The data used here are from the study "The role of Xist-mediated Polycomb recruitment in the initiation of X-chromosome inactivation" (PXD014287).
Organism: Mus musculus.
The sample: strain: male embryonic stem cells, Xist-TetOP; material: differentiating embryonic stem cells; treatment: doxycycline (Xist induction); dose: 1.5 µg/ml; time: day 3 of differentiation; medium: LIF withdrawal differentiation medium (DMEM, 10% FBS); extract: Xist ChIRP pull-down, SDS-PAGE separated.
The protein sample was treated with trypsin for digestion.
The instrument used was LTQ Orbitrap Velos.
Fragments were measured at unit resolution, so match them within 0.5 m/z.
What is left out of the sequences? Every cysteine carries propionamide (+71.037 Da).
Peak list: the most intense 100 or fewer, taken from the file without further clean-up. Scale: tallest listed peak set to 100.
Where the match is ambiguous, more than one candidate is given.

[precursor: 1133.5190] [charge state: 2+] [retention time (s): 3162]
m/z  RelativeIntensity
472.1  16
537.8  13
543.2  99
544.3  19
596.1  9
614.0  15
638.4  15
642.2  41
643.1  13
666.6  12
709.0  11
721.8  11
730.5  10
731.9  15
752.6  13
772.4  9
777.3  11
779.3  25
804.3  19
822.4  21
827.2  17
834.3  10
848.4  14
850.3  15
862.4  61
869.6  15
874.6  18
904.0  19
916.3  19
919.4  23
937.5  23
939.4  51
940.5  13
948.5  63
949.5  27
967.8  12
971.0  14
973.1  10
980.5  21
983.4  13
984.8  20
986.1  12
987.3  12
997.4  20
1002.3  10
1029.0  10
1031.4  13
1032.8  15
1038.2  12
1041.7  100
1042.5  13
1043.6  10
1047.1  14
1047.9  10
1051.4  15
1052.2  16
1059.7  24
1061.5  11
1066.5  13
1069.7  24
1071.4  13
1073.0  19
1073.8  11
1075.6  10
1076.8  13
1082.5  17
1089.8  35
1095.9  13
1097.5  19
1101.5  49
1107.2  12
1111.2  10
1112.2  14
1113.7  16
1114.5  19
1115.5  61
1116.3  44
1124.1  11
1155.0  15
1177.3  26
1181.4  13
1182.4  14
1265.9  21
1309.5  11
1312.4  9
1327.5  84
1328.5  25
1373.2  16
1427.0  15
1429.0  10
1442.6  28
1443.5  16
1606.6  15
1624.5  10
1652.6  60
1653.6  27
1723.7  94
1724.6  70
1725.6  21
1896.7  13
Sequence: SPWGDAPIDFENSAHVPCPR, 0.99
Formula: C100H144N28O31S
Error: -1.7 ppm
Matched intensity: 45%
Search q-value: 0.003
Precursor neutral mass: 2265.023 Da
Order not shown by the fragments: G4-A6, P7-I8, F10-E11, V16-R20
Peak annotations: y18²⁺ at 1041.7, y4 or b5 at 543.2, y15 or b16 at 1723.7, y11 at 1327.5, y17²⁺ at 948.5, y15²⁺ or b16²⁺ at 862.4, y14 at 1652.6, b9 at 939.4, y5 at 642.2, y19²⁺ at 1089.8, y12 at 1442.6, y14 M+1 at 1653.6, y6 at 779.3, y11 M+1 at 1328.5, y8-H2O at 919.4, y8 at 937.5, y12 M+1 at 1443.5, y7 at 850.3, b15-H2O at 1606.6, b6 at 614.0, y9 at 1051.4, y5 M+1 at 643.1, b9 M+1 at 940.5, y11-H2O at 1309.5, y12²⁺ at 721.8, b15 at 1624.5, b12-NH3 at 1312.4, b6-H2O at 596.1